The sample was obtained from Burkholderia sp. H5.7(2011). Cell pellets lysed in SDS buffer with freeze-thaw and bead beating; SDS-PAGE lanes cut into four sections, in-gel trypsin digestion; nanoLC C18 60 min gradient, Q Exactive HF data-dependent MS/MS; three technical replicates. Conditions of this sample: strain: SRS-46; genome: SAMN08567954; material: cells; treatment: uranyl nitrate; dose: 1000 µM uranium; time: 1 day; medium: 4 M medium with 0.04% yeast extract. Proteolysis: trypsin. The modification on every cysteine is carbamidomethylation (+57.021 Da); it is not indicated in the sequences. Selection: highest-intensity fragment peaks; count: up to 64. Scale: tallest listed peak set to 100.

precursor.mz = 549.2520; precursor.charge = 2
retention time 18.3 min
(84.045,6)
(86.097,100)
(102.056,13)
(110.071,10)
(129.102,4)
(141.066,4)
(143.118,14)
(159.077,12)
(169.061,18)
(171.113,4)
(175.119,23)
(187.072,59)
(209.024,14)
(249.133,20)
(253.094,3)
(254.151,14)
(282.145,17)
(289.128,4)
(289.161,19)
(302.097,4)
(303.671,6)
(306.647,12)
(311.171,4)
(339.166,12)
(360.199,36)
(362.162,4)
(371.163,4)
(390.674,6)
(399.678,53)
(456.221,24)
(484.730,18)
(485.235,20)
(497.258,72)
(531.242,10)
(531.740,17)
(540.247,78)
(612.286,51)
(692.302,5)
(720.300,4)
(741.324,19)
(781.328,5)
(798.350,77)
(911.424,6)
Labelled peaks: y_1 +R (175.119), y_2 +N (289.161), y_3 +A (360.199), y_4 +H (497.258), y_5 +D (612.286), y_5(2+) (306.647), y_6 +E (741.324), y_6(2+) (371.163), y_7 +G (798.350), y_7(2+) (399.678), y_8 +L (911.424), y_8(2+) (456.221), y_9(2+) +G (484.730), b_2 +EG (187.072), y_6-H2O(2+) (362.162), y_7-NH3 (781.328), y_7-H2O(2+) (390.674), b_2-H2O (169.061), b_3-H2O (282.145), b_4-H2O (339.166), b_7-H2O (720.300), a_1 (102.056), a_2 (159.077), parent-H2O(2+) (540.247), GL-CO internal (143.118), GL internal (171.113), DH internal (253.094), GED internal (302.097), Imm-E-H2O (84.045), Imm-L/I (86.097), Imm-H (110.071), y_9(2+) M+1 (485.235)
Assignment: EGLGEDHANR, probability 0.50 / EGIGEDHANR, probability 0.50
These differ only by I and L, which have the same mass.
Precursor neutral mass: 1096.489 Da